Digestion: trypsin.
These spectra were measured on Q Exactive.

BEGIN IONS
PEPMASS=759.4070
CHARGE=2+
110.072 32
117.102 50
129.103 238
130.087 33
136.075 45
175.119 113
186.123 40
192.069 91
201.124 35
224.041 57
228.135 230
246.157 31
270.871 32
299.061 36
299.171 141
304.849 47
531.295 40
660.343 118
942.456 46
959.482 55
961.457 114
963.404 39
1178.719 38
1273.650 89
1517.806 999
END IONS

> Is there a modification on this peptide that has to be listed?
No, none to report.

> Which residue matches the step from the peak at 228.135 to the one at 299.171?
The residue matching the gap of 71.036 is alanine (A), residue mass 71.037.

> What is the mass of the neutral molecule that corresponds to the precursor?
A neutral mass of 1516.799 Da follows from (m/z − 1.00728) × 2.

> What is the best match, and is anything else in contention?
VQAFLALDEERAR (prob. 99%)

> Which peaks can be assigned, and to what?
- 175.119: y1 +R
- 246.157: y2 +A
- 531.295: y4 +ER
- 660.343: y5 +E
- 959.482: y8 +ALD
- 228.135: b2 +VQ
- 299.171: b3 +A
- 942.456: y8-NH3
- 1273.650: y11-NH3
- 1517.806: precursor

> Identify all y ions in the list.
y1, y2, y4, y5 and y8.

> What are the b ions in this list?
b2 and b3.

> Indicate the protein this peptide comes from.
Glutamyl-tRNA(Gln) amidotransferase subunit A (gatA, O06491), residues 40 to 52.

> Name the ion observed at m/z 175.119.
Peak m/z 175.119 -> y1: the last residue (R), charge 1+.